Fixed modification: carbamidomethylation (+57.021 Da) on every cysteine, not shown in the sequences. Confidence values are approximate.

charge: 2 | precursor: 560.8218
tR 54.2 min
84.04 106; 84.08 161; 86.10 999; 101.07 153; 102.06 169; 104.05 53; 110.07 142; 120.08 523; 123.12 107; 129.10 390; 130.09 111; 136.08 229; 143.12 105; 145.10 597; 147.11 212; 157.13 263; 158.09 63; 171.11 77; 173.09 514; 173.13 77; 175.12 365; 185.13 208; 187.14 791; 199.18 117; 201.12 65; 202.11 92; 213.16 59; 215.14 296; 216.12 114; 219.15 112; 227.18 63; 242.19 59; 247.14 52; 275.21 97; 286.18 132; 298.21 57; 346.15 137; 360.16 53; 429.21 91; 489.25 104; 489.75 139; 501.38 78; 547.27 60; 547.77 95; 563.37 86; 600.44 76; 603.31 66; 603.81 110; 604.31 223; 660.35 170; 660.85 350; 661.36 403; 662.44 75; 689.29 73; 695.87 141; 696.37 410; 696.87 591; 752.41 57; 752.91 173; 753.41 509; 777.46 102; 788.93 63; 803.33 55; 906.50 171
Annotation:
| m/z | ion |
|---|---|
| 147.11 | y_1 +K |
| 563.37 | y_4 +FLR |
| 662.44 | y_5 +V |
| 777.46 | y_6 +D |
| 906.50 | y_7 +E |
| 215.14 | b_2 +TL |
| 129.10 | y_1-H2O |
| 130.09 | y_1-NH3 |
| 187.14 | a_2 |
| 84.04 | immonium E-H2O |
| 84.08 | immonium K-NH3 |
| 86.10 | immonium L/I |
| 102.06 | immonium E |
| 120.08 | immonium F |
Rank 1: TLEDVFLRK
Estimated probability: 0.99
Other contenders: none close
PTMs: none | Precursor mass error: +0.2 ppm | Intensity explained: 34%

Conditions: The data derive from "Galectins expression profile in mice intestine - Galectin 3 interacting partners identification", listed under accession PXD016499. Organism of origin: Mus musculus. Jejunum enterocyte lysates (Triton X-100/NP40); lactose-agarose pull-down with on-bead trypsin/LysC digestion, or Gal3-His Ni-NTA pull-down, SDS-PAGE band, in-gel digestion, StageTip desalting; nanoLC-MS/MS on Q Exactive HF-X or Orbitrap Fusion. Sample details: strain: C57BL/6; material: jejunum enterocytes. The peptides result from digestion with trypsin. MS2 fragmentation method: HCD.